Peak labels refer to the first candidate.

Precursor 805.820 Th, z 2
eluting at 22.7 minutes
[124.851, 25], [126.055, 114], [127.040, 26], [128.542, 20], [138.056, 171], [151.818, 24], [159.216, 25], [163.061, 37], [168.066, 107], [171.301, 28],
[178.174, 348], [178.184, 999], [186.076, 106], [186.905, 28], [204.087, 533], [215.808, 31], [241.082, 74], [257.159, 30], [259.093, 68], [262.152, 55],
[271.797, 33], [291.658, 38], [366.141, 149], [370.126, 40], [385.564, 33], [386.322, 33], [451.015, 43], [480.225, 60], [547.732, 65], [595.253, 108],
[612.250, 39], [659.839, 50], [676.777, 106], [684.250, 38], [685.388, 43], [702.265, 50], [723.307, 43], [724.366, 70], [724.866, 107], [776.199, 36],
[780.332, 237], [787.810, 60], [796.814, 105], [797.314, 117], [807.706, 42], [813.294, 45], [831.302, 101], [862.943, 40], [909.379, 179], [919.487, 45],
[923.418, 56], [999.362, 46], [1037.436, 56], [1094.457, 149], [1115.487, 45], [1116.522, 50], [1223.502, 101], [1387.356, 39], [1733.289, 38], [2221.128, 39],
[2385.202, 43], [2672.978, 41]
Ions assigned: 241.082: b(2)-H2O, 259.093: b(2), 262.152: y(2), 370.126: b(3)-H2O, 480.225: y(4), 547.732: y(10)^2+, 595.253: y(5), 612.250: y(11)^2+, 676.777: y(12)^2+, 684.250: b(6)-H2O, 702.265: b(6), 723.307: y(6), 780.332: y(7), 796.814: parent-H2O^2+, 797.314: parent-H2O^2+ isotope, 813.294: b(7)-H2O, 831.302: b(7), 909.379: y(8), 999.362: b(9)-NH3, 1037.436: y(9), 1094.457: y(10), 1223.502: y(11)
Assignment: EEEEGQEGQDAM[Oxidation]SR
Assignment confidence: near certain
Cleavages seen: 10 of 13; From protein: Protein unc-13 homolog A (Unc13a, Q4KUS2); Position in protein: 442-455; Species: Mus musculus; Neutral mass: 1609.625 Da

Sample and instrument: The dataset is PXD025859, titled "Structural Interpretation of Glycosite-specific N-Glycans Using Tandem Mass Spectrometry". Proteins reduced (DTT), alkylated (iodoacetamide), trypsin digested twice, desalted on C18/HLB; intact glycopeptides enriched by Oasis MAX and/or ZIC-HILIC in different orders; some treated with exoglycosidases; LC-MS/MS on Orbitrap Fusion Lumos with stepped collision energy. Sample conditions: organism: Mus musculus; material: brain; treatment: fucosidase. Proteolytic enzyme: trypsin. MS/MS on Orbitrap Fusion Lumos, fragmentation by HCD.